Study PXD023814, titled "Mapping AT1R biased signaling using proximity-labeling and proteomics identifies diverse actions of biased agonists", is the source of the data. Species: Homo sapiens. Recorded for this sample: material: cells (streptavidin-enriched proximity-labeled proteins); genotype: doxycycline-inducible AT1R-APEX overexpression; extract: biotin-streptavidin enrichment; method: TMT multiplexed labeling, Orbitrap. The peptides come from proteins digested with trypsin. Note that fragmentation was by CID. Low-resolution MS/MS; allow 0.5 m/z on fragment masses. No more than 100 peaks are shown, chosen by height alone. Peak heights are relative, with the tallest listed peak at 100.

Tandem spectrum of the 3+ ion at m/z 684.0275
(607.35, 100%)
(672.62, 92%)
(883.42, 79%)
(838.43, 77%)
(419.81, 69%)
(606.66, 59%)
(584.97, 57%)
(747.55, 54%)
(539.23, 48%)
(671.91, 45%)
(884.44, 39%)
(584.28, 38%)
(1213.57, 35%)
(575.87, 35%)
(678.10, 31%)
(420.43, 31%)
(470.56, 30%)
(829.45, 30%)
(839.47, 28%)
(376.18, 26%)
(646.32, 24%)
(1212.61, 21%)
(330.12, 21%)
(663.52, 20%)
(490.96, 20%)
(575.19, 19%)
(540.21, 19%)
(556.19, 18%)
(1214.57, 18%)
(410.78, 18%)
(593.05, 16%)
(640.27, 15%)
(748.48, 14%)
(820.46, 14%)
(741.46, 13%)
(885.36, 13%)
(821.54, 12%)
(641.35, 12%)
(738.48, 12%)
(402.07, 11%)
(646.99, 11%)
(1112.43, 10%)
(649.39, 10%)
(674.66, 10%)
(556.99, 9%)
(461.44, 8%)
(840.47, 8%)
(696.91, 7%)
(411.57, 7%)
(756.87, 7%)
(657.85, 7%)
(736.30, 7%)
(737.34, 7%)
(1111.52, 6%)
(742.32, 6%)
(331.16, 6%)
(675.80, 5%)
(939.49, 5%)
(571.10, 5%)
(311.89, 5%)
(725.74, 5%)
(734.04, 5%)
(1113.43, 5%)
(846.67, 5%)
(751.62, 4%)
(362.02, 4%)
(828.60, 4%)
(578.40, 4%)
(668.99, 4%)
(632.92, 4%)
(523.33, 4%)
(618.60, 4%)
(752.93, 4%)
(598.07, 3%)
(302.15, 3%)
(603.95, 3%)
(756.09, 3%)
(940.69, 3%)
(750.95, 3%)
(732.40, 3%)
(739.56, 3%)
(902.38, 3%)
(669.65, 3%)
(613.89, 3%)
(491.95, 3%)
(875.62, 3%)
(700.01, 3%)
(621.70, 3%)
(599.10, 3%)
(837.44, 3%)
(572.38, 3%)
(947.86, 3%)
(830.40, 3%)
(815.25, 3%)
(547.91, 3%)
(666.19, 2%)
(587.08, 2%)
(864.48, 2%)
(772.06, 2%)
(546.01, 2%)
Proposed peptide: [+229.1629]-TFEEFPMTPTTYK[+229.1629]
Assignment confidence: 99%
Mods: a TMT 6/10/11-plex tag on the N-terminus and a TMT 6/10/11-plex tag on K13
Elemental formula: C90[13C]8H146N16[15N]2O27S
Calculated mass: 2049.0535 Da
Bonds covered: 10 of 12
Protein match: Vascular endothelial growth factor receptor 3 (FLT4, P35916)
Location: 1254-1266
Protein's organism: Homo sapiens
Measured neutral mass: 2049.061 Da
Residues whose order the peaks leave open: T1-E3
Matched peaks: y1 = 376.18, y5++ = 419.81, y6-H2O++ = 461.44, y6++ = 470.56, b6++ = 490.96, y2 = 539.23, y2 isotope = 540.21, b7++ = 556.19, y8++ = 584.28, b8++ = 606.66, b3 = 607.35, y3 = 640.27, b9-H2O++ = 646.32, y9++ = 657.85, prec-H2O+++ = 678.10, b4 = 736.30, y4 = 741.46, y4 isotope = 742.32, b11-H2O++ = 747.55, y5-H2O = 820.46, y5 = 838.43, y5 isotope = 839.47, b5 = 883.42, b5 isotope = 884.44, y6 = 939.49, b7 = 1111.52, b8 = 1212.61